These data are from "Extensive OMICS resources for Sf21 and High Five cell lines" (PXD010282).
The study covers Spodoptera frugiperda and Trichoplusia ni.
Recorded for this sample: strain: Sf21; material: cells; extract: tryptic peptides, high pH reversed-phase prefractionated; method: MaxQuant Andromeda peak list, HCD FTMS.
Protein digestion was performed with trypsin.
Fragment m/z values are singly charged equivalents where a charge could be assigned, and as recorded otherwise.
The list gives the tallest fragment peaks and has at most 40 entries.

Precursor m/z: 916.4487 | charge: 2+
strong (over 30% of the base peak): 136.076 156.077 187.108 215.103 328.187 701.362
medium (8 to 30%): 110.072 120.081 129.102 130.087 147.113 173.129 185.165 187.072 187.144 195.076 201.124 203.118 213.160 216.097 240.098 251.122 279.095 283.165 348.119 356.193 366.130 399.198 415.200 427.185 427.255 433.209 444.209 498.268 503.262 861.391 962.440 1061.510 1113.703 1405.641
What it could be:
- DVLVNTEVTC(+57.02)PTFSLH [confident]
Error: +0.4 ppm; Intensity explained: 66%; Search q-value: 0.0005; Precursor neutral mass: 1830.883 Da
Annotated peaks:
215.103	b2
328.187	b3
701.362	y6
187.108	a2
156.077	y1
120.081	imm(F)
962.440	y8
110.072	imm(H)
216.097	NT internal
1061.510	y9
861.391	y7
356.193	y3
185.165	VL-CO internal
1405.641	y12
433.209	PTFS internal
201.124	VT internal
213.160	VL internal
427.255	b4
173.129	VT-CO internal
444.209	VNTE internal
503.262	y4